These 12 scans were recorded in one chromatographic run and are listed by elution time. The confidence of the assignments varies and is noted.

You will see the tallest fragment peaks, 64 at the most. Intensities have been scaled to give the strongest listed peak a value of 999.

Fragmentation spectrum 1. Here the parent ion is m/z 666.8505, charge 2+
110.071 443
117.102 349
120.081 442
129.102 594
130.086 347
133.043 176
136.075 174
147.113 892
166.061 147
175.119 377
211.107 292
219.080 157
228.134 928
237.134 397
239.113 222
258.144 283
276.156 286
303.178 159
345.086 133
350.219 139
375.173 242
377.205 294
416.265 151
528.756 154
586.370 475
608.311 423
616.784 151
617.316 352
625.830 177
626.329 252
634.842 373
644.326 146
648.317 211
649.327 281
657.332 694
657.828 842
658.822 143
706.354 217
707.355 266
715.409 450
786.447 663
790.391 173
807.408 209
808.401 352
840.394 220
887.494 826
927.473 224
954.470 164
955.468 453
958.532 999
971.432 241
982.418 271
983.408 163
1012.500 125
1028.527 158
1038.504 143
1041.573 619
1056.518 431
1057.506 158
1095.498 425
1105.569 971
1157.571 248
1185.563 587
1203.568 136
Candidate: VQM[Oxidation]ATAEGLIQR
Est. probability: 0.99
Fragment ions: 958.53 is y9, 1105.57 is y10, 228.13 is b2, 887.49 is y8, 786.45 is y7, 1041.57 is y10-CH4SO, 586.37 is y5, 715.41 is y6, 608.31 is y11-H2O^2+, 175.12 is y1, 617.32 is y11^2+, 211.11 is b2-NH3, 375.17 is b3, 303.18 is y2, 416.27 is y3

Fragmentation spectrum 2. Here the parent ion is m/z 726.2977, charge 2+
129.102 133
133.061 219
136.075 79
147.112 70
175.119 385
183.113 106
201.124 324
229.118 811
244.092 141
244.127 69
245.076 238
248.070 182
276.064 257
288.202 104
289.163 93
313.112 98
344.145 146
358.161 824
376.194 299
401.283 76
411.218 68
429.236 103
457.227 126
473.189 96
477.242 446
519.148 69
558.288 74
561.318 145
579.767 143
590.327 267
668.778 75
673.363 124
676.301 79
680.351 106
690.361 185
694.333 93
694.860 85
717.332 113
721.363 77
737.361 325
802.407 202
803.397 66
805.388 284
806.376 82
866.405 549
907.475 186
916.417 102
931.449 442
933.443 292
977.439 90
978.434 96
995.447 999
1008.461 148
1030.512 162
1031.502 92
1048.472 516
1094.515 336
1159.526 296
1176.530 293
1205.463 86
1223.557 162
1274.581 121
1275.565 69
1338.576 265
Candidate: N[Deamidated]C[Carbamidomethyl]QDQDEC[Carbamidomethyl]LIR
Est. probability: 0.99
Fragment ions: 1048.47 is y8, 175.12 is y1, 1176.53 is y9, 933.44 is y7, 805.39 is y6, 276.06 is b2, 690.36 is y5, 248.07 is a2, 561.32 is y4, 579.77 is y9-H2O^2+, 288.20 is y2, 916.42 is y7-NH3, 401.28 is y3, 668.78 is y10^2+, 519.15 is b4

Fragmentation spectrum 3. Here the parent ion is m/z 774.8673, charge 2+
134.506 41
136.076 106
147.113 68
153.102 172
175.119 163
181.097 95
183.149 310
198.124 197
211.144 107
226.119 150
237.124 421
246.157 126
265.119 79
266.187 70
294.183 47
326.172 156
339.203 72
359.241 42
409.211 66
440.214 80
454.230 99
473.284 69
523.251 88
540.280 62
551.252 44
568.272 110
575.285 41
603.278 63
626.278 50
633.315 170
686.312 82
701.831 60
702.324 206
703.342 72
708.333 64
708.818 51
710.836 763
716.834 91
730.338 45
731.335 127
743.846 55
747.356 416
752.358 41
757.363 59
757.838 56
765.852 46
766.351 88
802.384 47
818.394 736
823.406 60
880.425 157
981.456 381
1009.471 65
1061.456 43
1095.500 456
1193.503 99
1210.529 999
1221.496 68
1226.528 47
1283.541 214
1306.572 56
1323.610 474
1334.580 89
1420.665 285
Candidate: [Carbamidomethyl]-APIDNYANC[Carbamidomethyl]NLAR
Est. probability: 0.85
Fragment ions: 1210.53 is y10, 710.84 is y12^2+, 818.39 is y7, 1323.61 is y11, 1095.50 is y9, 747.36 is y6, 981.46 is y8, 183.15 is internal PI-CO, 1420.67 is y12, 702.32 is y12-NH3^2+, 198.12 is a2, 633.32 is y5, 175.12 is y1, 326.17 is internal PID, 226.12 is b2, 731.34 is b6, 246.16 is y2, 568.27 is b5, 211.14 is internal PI, 136.08 is Y immonium, 454.23 is b4, 1193.50 is y10-NH3, 766.35 is parent-NH3^2+, 440.21 is internal PIDN, 339.20 is b3, 703.34 is a6, 473.28 is y4, 603.28 is internal PIDNY, 540.28 is a5, 701.83 is y12-H2O^2+, 765.85 is parent-H2O^2+, 730.34 is y6-NH3, 551.25 is b5-NH3, 359.24 is y3

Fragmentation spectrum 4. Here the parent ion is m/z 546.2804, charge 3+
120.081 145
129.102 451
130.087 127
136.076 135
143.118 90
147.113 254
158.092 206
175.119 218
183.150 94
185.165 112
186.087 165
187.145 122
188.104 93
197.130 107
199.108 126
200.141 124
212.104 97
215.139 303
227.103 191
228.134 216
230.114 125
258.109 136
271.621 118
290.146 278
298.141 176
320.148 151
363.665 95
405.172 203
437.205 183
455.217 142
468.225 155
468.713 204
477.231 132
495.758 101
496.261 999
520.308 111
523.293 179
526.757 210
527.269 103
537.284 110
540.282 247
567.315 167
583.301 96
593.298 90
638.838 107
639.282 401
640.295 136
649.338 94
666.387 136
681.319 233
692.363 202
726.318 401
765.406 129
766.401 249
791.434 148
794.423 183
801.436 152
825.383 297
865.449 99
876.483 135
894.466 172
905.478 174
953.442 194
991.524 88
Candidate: QELTLVQVSPHN[Deamidated]DR
Est. probability: 0.99
Fragment ions: 639.28 is y5, 726.32 is y6, 825.38 is y7, 290.15 is y2, 540.28 is parent-H2O^3+, 175.12 is y1, 526.76 is y9^2+, 158.09 is y1-NH3, 468.71 is y8-NH3^2+, 405.17 is y3, 953.44 is y8, 567.32 is b5-H2O, 468.23 is y8-H2O^2+, 320.15 is y5^2+, 455.22 is b4-NH3, 258.11 is b2, 666.39 is b6-H2O, 477.23 is y8^2+, 230.11 is a2, 271.62 is y4^2+, 583.30 is y10^2+, 363.67 is y6^2+

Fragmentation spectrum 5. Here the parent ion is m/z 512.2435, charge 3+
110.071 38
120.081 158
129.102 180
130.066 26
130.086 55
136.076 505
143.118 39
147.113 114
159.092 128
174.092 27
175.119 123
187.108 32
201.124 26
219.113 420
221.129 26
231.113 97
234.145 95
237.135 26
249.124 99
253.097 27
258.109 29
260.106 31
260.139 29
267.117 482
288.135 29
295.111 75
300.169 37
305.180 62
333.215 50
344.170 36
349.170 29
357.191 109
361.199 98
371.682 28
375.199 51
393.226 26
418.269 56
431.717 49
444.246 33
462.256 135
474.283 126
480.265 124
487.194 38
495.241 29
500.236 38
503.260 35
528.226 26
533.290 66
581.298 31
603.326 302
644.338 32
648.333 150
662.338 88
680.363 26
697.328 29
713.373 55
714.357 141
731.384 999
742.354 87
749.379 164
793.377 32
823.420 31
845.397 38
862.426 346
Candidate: [Carbamidomethyl]-VVHSFDMEDIGTK
Est. probability: 0.55
Competing matches: VVH[Carbamidomethyl]SFDMEDIGTK (0.15)
Fragment ions, taking the likeliest candidate: 129.10 is a1, 120.08 is F immonium, 714.36 is a6, 480.27 is b4, 147.11 is y1, 662.34 is y6, 742.35 is b6, 533.29 is y5, 305.18 is y3, 418.27 is y4, 130.09 is y1-NH3, 110.07 is H immonium, 793.38 is y7, 371.68 is b6^2+, 201.12 is y4-NH3^2+, 393.23 is b3

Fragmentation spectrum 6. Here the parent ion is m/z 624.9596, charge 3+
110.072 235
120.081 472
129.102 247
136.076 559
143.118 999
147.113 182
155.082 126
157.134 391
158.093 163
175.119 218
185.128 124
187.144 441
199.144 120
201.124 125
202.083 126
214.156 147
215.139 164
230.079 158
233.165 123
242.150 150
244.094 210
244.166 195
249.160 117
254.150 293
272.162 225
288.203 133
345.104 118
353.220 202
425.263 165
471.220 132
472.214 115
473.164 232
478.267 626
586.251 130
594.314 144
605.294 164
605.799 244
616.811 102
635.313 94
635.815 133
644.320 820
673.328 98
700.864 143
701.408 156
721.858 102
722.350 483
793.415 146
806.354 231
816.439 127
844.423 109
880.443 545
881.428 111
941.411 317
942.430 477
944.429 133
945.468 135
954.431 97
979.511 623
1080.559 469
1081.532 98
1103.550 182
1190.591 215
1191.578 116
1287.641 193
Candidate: [Carbamidomethyl]-GDDQLPSGTEDYIHIR
Est. probability: 0.65
Competing matches: GD[Carbamidomethyl]DQLPSGTEDYIHIR (0.05)
Fragment ions, taking the likeliest candidate: 644.32 is y11^2+, 136.08 is Y immonium, 110.07 is H immonium, 473.16 is b4, 175.12 is y1, 1190.59 is y10, 1287.64 is y11, 1103.55 is y9, 425.26 is y3, 158.09 is y1-NH3, 230.08 is b2, 701.41 is y5, 700.86 is y12^2+, 288.20 is y2, 635.82 is y11-NH3^2+, 586.25 is b5, 816.44 is y6, 202.08 is a2, 345.10 is b3, 635.31 is y11-H2O^2+

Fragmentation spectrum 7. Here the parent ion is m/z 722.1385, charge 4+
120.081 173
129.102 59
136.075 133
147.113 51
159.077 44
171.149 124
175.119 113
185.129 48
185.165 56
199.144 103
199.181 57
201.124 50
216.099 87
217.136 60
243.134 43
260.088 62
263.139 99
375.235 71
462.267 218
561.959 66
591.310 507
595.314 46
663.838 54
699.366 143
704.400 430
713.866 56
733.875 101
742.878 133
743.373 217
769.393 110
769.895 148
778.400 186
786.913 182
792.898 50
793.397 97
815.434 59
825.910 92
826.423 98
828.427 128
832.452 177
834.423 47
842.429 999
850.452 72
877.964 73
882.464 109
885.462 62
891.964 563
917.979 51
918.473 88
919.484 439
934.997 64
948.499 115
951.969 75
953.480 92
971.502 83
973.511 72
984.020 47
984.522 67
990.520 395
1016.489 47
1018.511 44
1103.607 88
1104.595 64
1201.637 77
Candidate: VVLEKPFGH[Carbamidomethyl]DFASAQVLASQLESSLR
Est. probability: 0.45
Competing matches: VVLEK[Carbamidomethyl]PFGHDFASAQVLASQLESSLR (0.10); VVLE[Carbamidomethyl]KPFGHDFASAQVLASQLESSLR (0.05); VVLEKPFGHD[Carbamidomethyl]FASAQVLASQLESSLR (0.05)
Fragment ions, taking the likeliest candidate: 842.43 is b15^2+, 891.96 is b16^2+, 591.31 is y5, 919.48 is y8, 704.40 is y6, 990.52 is y9, 462.27 is y4, 778.40 is b14^2+, 832.45 is y7, 120.08 is F immonium, 769.90 is b14-H2O^2+ 13C, 699.37 is b12^2+, 742.88 is b13^2+, 171.15 is a2, 948.50 is b17^2+, 175.12 is y1, 769.39 is b14-H2O^2+, 199.14 is b2, 733.88 is b13-H2O^2+, 1103.61 is y10, 216.10 is internal SQ, 375.24 is y3, 984.52 is b18^2+ 13C, 561.96 is b15^3+, 815.43 is y7-NH3, 663.84 is b11^2+, 201.12 is internal SL, 185.13 is internal LA, 984.02 is b18^2+, 159.08 is internal AS, 243.13 is internal LE

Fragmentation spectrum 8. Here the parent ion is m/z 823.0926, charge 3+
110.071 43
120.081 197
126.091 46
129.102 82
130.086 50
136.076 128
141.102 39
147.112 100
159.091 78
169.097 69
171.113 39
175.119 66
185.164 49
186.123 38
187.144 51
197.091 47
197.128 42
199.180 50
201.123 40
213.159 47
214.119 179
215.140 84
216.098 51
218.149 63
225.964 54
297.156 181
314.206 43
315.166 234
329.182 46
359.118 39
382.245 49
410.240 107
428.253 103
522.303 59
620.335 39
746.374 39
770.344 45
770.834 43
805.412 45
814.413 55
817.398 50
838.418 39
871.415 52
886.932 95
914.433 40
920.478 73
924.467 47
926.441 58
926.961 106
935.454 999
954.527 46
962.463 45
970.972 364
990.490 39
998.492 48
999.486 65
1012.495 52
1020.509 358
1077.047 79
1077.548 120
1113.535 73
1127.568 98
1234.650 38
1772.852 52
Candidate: VNTIVAPPGGFFTNEEIEQALAK, carrying a sodium ion in place of a proton (+21.982 Da) at an undetermined site
Est. probability: 0.40
Fragment ions: 935.45 is y17^2+, 970.97 is y18^2+, 1020.51 is y19^2+, 315.17 is b3, 120.08 is F immonium, 297.16 is b3-H2O, 214.12 is b2, 1077.55 is y20^2+ 13C, 410.24 is b4-H2O, 428.25 is b4, 147.11 is y1, 1127.57 is y21^2+, 886.93 is y16^2+, 215.14 is internal TI, 129.10 is y1-H2O, 1077.05 is y20^2+, 169.10 is internal AP, 218.15 is y2, 926.44 is y17-H2O^2+, 1772.85 is y16, 187.14 is internal TI-CO, 216.10 is internal NT, 130.09 is y1-NH3, 185.16 is internal IV-CO, 213.16 is internal IV, 197.09 is b2-NH3, 329.18 is internal NTI, 962.46 is y18-NH3^2+, 314.21 is y3-NH3, 197.13 is internal TI-H2O, 201.12 is y2-NH3, 171.11 is internal VA, 141.10 is internal AP-CO, 186.12 is a2

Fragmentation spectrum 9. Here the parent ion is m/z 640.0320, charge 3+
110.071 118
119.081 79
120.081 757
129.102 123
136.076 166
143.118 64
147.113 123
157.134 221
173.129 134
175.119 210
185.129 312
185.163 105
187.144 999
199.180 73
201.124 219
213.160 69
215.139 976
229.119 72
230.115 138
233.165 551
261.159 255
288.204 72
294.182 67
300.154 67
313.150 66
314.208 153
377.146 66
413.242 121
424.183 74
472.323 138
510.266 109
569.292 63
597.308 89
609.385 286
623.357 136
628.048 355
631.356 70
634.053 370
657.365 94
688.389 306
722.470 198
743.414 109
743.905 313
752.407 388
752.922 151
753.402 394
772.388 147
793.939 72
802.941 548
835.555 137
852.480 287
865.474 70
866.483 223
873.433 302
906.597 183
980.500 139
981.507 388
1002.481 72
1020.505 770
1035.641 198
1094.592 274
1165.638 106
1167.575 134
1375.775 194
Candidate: TLVTQSN[Ammonia-loss]GVEALIHAILR
Est. probability: 0.70
Fragment ions: 187.14 is a2, 215.14 is b2, 802.94 is y15^2+, 743.91 is y14-NH3^2+, 185.13 is internal AL, 688.39 is y13^2+, 852.48 is y16^2+, 609.39 is y5, 157.13 is internal AL-CO, 201.12 is internal VT, 175.12 is y1, 722.47 is y6, 1035.64 is y9, 1375.78 is y13, 906.60 is y8, 314.21 is b3, 230.12 is internal TQ, 472.32 is y4, 835.56 is y7, 173.13 is internal VT-CO, 413.24 is internal VEAL, 110.07 is H immonium, 743.41 is y14-H2O^2+, 185.16 is internal LV-CO, 793.94 is y15-H2O^2+, 229.12 is internal VE, 288.20 is y2, 213.16 is internal LV, 300.15 is internal VEA

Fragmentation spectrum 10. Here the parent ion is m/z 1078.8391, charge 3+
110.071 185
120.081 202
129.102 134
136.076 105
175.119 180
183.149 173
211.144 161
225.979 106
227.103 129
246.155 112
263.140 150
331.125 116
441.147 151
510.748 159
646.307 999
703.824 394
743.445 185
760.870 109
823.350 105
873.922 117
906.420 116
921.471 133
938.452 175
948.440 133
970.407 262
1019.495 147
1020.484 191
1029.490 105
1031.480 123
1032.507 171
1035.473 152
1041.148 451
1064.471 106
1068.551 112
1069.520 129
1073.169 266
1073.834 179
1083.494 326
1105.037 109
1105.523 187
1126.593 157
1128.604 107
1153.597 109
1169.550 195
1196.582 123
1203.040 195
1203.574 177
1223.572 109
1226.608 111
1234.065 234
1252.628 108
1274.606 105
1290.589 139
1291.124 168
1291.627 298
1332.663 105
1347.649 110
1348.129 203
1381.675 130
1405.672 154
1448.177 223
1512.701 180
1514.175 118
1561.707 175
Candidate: LPESNNLEEFWENLIN[Deamidated]GVDMVTEDNRR
Est. probability: 0.98
Fragment ions: 646.31 is y11^2+, 1041.15 is y26^3+, 703.82 is y12^2+, 1291.63 is y11, 1073.17 is parent-NH3^3+, 1234.07 is y20^2+, 1448.18 is y24^2+, 120.08 is F immonium, 1169.55 is y19^2+, 1020.48 is y8, 175.12 is y1, 1512.70 is y25^2+, 938.45 is y16^2+, 183.15 is a2, 211.14 is b2, 510.75 is y8^2+, 1290.59 is y21^2+, 227.10 is internal PE, 1031.48 is y17^2+, 873.92 is y15^2+, 331.13 is internal ESN, 1347.65 is y22^2+, 1105.04 is y18^2+

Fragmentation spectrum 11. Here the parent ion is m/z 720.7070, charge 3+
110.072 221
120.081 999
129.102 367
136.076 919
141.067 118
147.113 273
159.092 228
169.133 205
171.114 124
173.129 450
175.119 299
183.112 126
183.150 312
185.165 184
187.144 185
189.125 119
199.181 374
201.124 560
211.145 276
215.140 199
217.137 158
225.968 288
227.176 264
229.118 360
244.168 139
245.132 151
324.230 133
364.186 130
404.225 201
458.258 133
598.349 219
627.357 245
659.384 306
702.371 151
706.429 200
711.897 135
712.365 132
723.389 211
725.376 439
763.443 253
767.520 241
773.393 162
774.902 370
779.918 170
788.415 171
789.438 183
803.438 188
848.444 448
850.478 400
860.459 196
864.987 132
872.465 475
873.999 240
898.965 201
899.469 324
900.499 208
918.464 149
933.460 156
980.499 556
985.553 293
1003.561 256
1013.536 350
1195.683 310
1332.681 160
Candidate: TVYTFVGSPEAVVEAALSAAR with a sodium ion in place of a proton (+21.982 Da); the site is not settled
Est. probability: 0.40
Fragment ions: 120.08 is F immonium, 136.08 is Y immonium, 201.12 is b2, 980.50 is y19^2+, 173.13 is a2, 848.44 is y17^2+, 725.38 is y15^2+, 774.90 is y16^2+, 899.47 is y18^2+ 13C, 659.38 is y7, 175.12 is y1, 404.23 is y4, 898.97 is y18^2+, 788.42 is y8, 364.19 is b3, 183.11 is b2-H2O

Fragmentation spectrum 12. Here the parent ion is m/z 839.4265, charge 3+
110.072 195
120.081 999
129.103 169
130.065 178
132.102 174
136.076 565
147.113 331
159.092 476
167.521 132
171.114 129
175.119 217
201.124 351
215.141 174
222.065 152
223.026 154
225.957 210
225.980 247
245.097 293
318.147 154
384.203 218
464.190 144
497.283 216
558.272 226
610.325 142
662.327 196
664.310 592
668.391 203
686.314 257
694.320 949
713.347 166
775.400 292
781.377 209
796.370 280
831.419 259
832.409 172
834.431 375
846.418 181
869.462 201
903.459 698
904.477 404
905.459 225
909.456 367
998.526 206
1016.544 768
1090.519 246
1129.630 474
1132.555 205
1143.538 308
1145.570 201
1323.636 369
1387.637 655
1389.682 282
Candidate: FVHIMFQLLPM[Oxidation]SFLNW[Oxidation]FGEK
Est. probability: 0.65
Fragment ions: 120.08 is F immonium, 694.32 is y11^2+, 1016.54 is b8, 903.46 is b7, 1387.64 is y11, 664.31 is y5-H2O, 159.09 is W immonium, 1129.63 is b9, 1323.64 is y11-CH4SO, 909.46 is y7, 147.11 is y1, 1143.54 is y9, 245.10 is internal PM[Oxidation], 775.40 is b6, 796.37 is y6, 384.20 is b3, 497.28 is b4, 998.53 is b8-H2O, 662.33 is y11-CH4SO^2+, 110.07 is H immonium, 129.10 is y1-H2O, 610.33 is b5-H2O

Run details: The biological source of the sample is Scophthalmus maximus. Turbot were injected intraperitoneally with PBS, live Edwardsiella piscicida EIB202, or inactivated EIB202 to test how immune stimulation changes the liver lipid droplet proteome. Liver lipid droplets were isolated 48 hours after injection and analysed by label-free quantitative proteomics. Experimental condition: material: liver lipid droplets; time: 48 hours post-injection; treatment: PBS injection (control). The sample was digested using trypsin. MS/MS on Q Exactive HF, fragmentation by HCD.